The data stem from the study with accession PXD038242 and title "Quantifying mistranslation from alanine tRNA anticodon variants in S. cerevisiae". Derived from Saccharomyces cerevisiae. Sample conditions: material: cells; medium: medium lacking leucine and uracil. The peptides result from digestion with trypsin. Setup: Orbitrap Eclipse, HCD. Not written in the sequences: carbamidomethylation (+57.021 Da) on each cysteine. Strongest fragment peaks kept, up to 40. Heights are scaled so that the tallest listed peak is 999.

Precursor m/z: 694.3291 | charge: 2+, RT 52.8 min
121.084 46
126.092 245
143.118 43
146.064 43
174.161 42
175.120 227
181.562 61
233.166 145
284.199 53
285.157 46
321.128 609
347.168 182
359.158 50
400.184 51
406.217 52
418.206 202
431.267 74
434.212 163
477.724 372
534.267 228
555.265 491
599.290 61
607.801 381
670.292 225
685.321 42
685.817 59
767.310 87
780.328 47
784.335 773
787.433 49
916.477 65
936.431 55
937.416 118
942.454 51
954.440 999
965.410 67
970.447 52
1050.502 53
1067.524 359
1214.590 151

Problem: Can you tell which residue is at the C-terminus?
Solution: Arginine (R)

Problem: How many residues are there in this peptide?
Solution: 11 amino acid residues.

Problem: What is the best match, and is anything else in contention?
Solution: [Acetyl]-MFIK[Acetyl]NDHAGDR, probability 0.99

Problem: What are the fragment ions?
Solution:
* 175.120 = y1
* 347.168 = y3
* 418.206 = y4
* 555.265 = y5
* 670.292 = y6
* 784.335 = y7
* 954.440 = y8
* 477.724 = y8^2
* 1067.524 = y9
* 534.267 = y9^2
* 1214.590 = y10
* 607.801 = y10^2
* 321.128 = b2
* 434.212 = b3
* 970.447 = b7
* 767.310 = y7-17
* 936.431 = y8-18
* 937.416 = y8-17
* 1050.502 = y9-17
* 599.290 = y10-17^2
* 146.064 = a1
* 406.217 = a3
* 942.454 = a7
* 685.321 = precursor-18^2
* 685.817 = precursor-17^2
* 284.199 = int(IK[Acetyl])
* 285.157 = int(K[Acetyl]N)
* 400.184 = int(K[Acetyl]ND)
* 431.267 = int(FIK[Acetyl])
* 126.092 = imm(K(ac)-17)
* 143.118 = imm(K(ac))

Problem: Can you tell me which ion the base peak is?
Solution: Peak at m/z 954.440, assigned y8: the last 8 residues (KNDHAGDR), charge 1+.